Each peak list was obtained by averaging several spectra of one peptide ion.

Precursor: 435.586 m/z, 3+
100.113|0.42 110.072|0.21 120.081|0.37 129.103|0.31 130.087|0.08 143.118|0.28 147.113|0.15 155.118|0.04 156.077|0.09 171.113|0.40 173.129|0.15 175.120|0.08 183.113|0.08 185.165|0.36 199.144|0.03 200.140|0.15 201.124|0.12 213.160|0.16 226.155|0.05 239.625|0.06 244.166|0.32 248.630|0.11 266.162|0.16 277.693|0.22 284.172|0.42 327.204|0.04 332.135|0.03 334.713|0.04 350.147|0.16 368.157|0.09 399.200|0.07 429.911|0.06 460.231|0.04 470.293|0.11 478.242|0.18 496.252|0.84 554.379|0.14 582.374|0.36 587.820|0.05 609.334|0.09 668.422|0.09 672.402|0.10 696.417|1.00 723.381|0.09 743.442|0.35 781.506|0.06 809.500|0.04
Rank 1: ARIAGINIPDHK (prob. 99%)
Modifications: none; Formula: C57H97N19O16; Calculated mass: 1303.7361 Da; Residues the ladder does not order: A1-I6
Fragment ions:
ion	m/z
b7	696.417
y4	496.252
y2	284.172
int. GI	171.113
b6	582.374
y1-18	129.103
int. GI-28	143.118
immonium H	110.072
y4-18	478.242
int. PDH	350.147
y2-18	266.162
y1	147.113
a6	554.379
y4^2	248.630
a7	668.422
y5	609.334
y6	723.381
y1-17	130.087
y3	399.200
a8	781.506
parent-17^3	429.911
y4-18^2	239.625
b8	809.500

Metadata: The material is from Escherichia coli. The data were collected using HCD fragmentation.